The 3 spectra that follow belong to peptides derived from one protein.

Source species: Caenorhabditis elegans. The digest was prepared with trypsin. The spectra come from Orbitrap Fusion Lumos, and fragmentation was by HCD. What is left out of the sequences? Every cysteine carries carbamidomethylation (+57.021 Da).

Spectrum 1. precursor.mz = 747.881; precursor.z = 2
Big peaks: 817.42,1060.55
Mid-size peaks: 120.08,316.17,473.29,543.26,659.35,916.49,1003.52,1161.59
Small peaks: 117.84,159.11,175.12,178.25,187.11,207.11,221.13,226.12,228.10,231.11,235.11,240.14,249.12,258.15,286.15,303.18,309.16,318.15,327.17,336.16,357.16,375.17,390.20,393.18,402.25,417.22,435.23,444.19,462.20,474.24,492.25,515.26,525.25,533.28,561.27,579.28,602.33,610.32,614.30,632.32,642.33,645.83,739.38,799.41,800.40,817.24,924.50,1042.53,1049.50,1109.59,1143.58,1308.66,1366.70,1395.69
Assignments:
y(1) 175.12
y(2) 303.18
y(3) 402.25
y(4) 473.29
y(5) 602.33
y(6) 659.35
y(8) 817.42
y(9) 916.49
y(10) 1003.52
y(11) 1060.55
y(12) 1161.59
y(13) 1308.66
y(14) 1395.69
b(2) 187.11
b(4) 435.23
b(5) 492.25
b(6) 579.28
y(2)-17 286.15
y(6)-17 642.33
y(8)-18 799.41
y(8)-17 800.40
y(11)-18 1042.53
y(12)-18 1143.58
y(13)-18(2+) 645.83
b(3)-18 316.17
b(4)-18 417.22
b(5)-18 474.24
b(6)-18 561.27
a(2) 159.11
parent-17(2+) 739.38
internal SF-28 207.11
internal FT-28 221.13
internal FT-18 231.11
internal SF 235.11
internal SVA-18 240.14
internal FT 249.12
internal SVA 258.15
internal SFT-18 318.15
internal SFT 336.16
internal SFTG 393.18
imm F 120.08
Suggested sequence: VSFTGSVASGEAVQR 0.99

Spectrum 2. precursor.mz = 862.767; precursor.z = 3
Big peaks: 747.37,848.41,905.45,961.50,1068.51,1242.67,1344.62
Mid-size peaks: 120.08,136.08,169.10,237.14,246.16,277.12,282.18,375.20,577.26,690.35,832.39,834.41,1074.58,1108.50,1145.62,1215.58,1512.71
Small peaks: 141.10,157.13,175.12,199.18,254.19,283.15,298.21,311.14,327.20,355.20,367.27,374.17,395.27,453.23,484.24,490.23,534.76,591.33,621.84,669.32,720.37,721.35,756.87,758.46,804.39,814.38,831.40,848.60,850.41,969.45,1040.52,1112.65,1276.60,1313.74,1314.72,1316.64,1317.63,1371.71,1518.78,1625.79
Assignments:
y(1) 175.12
y(2) 246.16
y(3) 375.20
y(4) 490.23
y(5) 577.26
y(6) 690.35
y(7) 747.37
y(8) 848.41
y(9) 961.50
y(10) 1074.58
y(11) 1145.62
y(12) 1242.67
y(12)(2+) 621.84
y(13) 1371.71
y(14) 1518.78
b(2) 237.14
b(6) 591.33
b(7) 720.37
b(9) 834.41
b(10) 905.45
b(10)(2+) 453.23
b(11) 1068.51
b(11)(2+) 534.76
b(12) 1215.58
b(13) 1344.62
b(14)(2+) 721.35
b(15) 1512.71
b(15)(2+) 756.87
b(16) 1625.79
b(16)-18(2+) 804.39
a(11) 1040.52
internal PA-28 141.10
internal PA 169.10
internal FE 277.12
internal PAI 282.18
internal YF-28 283.15
internal AII 298.21
internal YF 311.14
internal PTGV 355.20
internal FEP 374.17
internal PTGVE 484.24
imm F 120.08
imm Y 136.08
Suggested sequence: VHPTGVEGGAYFEPAIITGLSDEAR 0.99

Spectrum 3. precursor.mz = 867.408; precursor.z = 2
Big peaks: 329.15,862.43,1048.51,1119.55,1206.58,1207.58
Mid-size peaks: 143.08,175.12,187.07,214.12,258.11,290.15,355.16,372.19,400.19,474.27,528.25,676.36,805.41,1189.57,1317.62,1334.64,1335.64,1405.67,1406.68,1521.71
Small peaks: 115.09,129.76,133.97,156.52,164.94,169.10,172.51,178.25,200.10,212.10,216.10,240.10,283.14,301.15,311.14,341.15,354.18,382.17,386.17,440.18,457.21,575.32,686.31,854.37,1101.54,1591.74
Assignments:
y(1) 175.12
y(2) 290.15
y(4) 474.27
y(5) 575.32
y(6) 676.36
y(7) 805.41
y(8) 862.43
y(9) 1048.51
y(10) 1119.55
y(11) 1206.58
y(12) 1334.64
y(13) 1405.67
y(15) 1591.74
b(2) 143.08
b(3) 214.12
b(4) 329.15
b(5) 400.19
b(6) 528.25
b(8) 686.31
y(10)-18 1101.54
y(11)-17 1189.57
y(12)-17 1317.62
b(4)-18 311.14
b(5)-18 382.17
b(9)-18 854.37
a(2) 115.09
a(4) 301.15
a(5) 372.19
internal AD 187.07
internal AQ 200.10
internal QS 216.10
internal AAD 258.11
internal ADAQ 386.17
y(11) iso1 1207.58
y(12) iso1 1335.64
y(13) iso1 1406.68
Suggested sequence: AAADAQSAWGETTALDR 0.99

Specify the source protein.
Aldehyde dehydrogenase domain-containing protein (alh-12, Q7Z1Q3).

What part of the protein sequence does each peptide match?
AAADAQSAWGETTALDR (57-73), VSFTGSVASGEAVQR (232-246), VHPTGVEGGAYFEPAIITGLSDEAR (366-390).

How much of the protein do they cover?
Sequence coverage is 11% (57 of 499 residues).